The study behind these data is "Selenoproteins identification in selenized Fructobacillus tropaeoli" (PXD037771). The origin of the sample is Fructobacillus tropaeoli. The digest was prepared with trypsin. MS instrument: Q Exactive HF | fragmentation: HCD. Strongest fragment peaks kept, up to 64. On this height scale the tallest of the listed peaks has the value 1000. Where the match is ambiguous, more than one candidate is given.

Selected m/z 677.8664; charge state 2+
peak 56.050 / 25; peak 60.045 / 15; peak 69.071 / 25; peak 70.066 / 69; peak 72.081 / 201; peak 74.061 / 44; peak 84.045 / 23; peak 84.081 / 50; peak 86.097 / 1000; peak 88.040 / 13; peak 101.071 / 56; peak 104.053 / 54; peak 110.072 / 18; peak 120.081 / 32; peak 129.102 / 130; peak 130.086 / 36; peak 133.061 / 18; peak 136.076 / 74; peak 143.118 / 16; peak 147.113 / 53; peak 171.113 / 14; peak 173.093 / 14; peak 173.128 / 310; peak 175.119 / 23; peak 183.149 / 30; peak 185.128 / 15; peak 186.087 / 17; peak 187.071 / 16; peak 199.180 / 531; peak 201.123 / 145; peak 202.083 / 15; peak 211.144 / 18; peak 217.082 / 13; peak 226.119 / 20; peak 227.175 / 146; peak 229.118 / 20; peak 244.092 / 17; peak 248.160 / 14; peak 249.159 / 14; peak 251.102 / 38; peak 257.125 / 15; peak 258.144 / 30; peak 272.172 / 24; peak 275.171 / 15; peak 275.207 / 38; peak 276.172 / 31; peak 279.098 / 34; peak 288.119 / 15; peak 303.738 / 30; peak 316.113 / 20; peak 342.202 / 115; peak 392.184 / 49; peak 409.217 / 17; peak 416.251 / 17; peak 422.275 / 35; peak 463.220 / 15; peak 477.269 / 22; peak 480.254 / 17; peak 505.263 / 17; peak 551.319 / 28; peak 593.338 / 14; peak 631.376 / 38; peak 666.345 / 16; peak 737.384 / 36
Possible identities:
  IIDYLADEFKK	almost certain, 99%
Modified residues: none; Calculated mass: 1353.7180 Da; Error: +0.2 ppm; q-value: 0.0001; Source protein: Chaperone protein DnaK (dnaK, A0ABN9YJH5); Residues: 207-217; Order not fixed by the main ion series: none
Explained peaks:
y1	147.113
y2	275.207
y3	422.275
y4	551.319
y5	666.345
y6	737.384
b2	227.175
b3	342.202
b4	505.263
y1-H2O	129.102
y1-NH3	130.086
a2	199.180
a4	477.269
internal LA	185.128
internal AD	187.071
internal ID-CO	201.123
internal ID	229.118
internal DY-CO	251.102
internal FK	276.172
internal DY	279.098
internal ADE	316.113
internal IDY	392.184
internal DYLA	463.220
immonium E-H2O	84.045
immonium K-NH3	84.081
immonium L/I	86.097
immonium D	88.040
immonium F	120.081
immonium Y	136.076